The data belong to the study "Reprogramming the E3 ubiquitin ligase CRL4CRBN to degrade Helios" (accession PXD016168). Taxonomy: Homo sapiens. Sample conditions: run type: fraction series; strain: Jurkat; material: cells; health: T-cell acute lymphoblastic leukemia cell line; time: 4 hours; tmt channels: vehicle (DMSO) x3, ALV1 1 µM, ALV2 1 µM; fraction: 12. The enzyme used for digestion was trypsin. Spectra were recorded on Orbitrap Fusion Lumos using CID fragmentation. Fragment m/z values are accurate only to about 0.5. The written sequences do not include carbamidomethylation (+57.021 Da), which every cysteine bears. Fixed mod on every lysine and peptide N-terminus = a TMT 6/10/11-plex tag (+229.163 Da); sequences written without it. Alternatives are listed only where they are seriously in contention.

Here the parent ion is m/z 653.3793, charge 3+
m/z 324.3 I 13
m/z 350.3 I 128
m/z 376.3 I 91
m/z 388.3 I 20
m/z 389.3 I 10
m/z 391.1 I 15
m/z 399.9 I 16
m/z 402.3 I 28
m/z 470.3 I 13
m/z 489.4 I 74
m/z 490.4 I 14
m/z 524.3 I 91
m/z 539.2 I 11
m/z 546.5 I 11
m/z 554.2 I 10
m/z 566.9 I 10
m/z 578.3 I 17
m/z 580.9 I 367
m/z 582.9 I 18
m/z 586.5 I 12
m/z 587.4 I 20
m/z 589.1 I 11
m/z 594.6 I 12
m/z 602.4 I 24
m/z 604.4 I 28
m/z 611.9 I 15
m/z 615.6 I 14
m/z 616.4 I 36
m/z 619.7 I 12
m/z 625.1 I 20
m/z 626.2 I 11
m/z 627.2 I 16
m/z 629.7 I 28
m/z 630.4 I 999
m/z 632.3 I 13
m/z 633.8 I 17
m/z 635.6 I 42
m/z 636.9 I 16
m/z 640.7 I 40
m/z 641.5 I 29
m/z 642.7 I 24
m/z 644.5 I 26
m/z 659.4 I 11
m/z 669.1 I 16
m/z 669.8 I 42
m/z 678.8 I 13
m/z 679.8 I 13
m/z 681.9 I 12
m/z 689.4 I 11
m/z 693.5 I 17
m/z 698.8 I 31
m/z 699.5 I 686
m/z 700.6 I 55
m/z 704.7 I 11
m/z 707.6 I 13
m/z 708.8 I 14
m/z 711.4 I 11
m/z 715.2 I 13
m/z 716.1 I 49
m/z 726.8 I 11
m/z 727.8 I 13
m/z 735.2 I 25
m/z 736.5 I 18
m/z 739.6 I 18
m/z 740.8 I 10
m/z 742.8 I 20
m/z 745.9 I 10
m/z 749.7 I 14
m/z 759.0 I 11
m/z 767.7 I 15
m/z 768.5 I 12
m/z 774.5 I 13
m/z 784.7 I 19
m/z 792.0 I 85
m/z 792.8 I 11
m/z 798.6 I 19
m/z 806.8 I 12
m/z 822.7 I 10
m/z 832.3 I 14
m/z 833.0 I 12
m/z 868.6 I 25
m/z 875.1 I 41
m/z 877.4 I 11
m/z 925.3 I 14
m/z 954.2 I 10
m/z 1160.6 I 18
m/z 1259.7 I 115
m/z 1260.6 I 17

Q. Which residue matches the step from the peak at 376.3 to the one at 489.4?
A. For a gap of 113.1, the match is leucine or isoleucine (L/I), with residue mass 113.1.

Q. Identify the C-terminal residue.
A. K, lysine.

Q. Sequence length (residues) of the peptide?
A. 13 residues long.

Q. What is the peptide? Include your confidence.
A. NCEPM[Oxidation]IGLVPILK
Conf.: 0.99

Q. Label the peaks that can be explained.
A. 376.3 y_1 +K; 489.4 y_2 +L; 602.4 y_3 +I; 699.5 y_4 +P; 350.3 y_4(2+); 524.3 b_7(2+); 580.9 b_8(2+) +L; 1259.7 b_9 +V; 630.4 b_9(2+); 792.0 b_12(2+) +PIL; 669.8 b_10-H2O(2+); 490.4 y_2 M+1; 700.6 y_4 M+1; 1260.6 b_9 M+1

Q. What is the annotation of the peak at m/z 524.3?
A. Assignment for m/z 524.3: b_7(2+), i.e. the first 7 residues (NCEPMIG), charge 2+.

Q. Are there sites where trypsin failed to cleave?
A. It has none.